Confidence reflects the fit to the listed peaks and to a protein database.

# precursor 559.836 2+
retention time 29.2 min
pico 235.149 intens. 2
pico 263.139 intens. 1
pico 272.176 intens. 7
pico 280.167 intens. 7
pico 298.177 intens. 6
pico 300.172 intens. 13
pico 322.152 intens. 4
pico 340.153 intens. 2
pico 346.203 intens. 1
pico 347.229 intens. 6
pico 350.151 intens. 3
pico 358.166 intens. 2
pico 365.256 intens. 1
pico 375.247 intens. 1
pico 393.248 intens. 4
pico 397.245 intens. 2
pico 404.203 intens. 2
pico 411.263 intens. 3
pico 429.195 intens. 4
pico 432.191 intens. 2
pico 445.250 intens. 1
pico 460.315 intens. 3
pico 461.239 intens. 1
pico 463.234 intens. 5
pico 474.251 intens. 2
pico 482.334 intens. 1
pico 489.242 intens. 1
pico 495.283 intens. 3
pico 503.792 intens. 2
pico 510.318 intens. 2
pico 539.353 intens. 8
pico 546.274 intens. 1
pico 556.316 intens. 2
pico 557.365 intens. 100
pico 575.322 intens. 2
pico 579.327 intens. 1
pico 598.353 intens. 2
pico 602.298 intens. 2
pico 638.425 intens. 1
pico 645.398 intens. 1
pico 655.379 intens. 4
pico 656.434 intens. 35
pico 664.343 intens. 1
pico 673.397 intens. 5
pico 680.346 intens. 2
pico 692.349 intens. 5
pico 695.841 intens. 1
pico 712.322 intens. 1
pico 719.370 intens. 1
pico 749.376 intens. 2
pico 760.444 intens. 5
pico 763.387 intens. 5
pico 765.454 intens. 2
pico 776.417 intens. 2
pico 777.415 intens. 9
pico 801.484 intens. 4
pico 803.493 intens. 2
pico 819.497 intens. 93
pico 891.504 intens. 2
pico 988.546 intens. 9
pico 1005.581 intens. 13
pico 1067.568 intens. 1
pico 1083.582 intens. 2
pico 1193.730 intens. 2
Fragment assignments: 347.229 y3 +SLK, 460.315 y4 +L, 557.365 y5 +P, 656.434 y6 +V, 819.497 y7 +Y, 1005.581 y8 +W, 300.172 b2 +LW, 463.234 b3 +Y, 539.353 y5-H2O, 638.425 y6-H2O, 801.484 y7-H2O, 988.546 y8-NH3, 272.176 a2, 263.139 internal YV, 280.167 internal PLS-H2O, 298.177 internal PLS, 350.151 internal WY, 397.245 internal VPLS, 411.263 internal PLSL, 546.274 internal WYVP
Proposed peptide: LWYVPLSLK
Posterior probability: 0.99
Alternatives: -
Modified residues: none; Theoretical neutral mass: 1117.6536 Da; Cleavage: one end was not made by the enzyme; Residues whose order the peaks leave open: S7-K9

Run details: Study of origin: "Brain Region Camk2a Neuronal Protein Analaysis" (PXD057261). Source organism: Mus musculus. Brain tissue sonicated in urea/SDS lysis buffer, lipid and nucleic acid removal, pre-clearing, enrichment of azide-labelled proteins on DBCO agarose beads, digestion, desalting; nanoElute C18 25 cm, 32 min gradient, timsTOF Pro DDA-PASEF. The sample: extract: BONCAT-labelled protein enrichment (DBCO beads). Digestion: trypsin. Instrument of acquisition: timsTOF Pro.